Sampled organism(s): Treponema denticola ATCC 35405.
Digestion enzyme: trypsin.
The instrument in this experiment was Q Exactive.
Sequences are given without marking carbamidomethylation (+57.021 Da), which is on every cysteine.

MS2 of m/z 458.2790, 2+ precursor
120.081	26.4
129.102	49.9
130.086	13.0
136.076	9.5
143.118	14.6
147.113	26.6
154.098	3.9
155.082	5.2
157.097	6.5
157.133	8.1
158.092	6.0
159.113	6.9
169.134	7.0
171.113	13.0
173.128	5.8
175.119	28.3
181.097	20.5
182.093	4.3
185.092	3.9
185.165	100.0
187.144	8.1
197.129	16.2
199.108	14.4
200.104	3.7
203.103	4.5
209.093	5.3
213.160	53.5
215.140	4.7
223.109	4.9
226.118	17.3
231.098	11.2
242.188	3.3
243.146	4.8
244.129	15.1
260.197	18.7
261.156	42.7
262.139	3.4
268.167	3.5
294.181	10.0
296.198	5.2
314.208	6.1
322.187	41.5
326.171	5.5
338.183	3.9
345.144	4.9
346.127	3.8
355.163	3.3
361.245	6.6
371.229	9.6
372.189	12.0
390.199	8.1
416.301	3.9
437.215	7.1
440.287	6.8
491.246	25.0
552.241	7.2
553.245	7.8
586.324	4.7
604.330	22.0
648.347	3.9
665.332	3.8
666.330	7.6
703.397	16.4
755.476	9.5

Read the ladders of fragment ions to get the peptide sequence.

The 2+ precursor ion, m/z 458.2790, has neutral mass 914.543 Da.

The y ladder begins at 19.018 (water plus a proton) and is read from the C-terminus:
y1 147.113: +128.095 = K
y2 261.156: +114.043 = N
y3 390.199: +129.043 = E
y4 491.246: +101.047 = T
y5 604.330: +113.084 = L/I
y6 703.397: +99.067 = V
Last y -> MH+ (whole peptide): 212.15 = a gap consistent with L/I + V

Together the steps give [212.15]VLTENK, with each open stretch written as its mass. Mass does not tell L from I, so L stands for either.

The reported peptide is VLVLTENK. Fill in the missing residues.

The gap of 212.15 is VL, calculated 212.152.
Calculated mass 914.544 Da; observed 914.543 Da.

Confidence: firm
Interpreted peaks: 129.102 = y1-H2O+, 130.086 = y1-NH3+, 147.113 = y1+, 185.165 = a2+, 187.144 = internal LT-CO, 197.129 = internal LT-H2O, 203.103 = internal TE-CO, 213.160 = b2+, 215.140 = internal LT, 231.098 = internal TE, 243.146 = y2-H2O+, 244.129 = y2-NH3+, 261.156 = y2+, 296.198 = internal VLT-H2O, 314.208 = internal VLT, 372.189 = y3-H2O+, 390.199 = y3+, 491.246 = y4+, 586.324 = y5-H2O+, 604.330 = y5+, 703.397 = y6+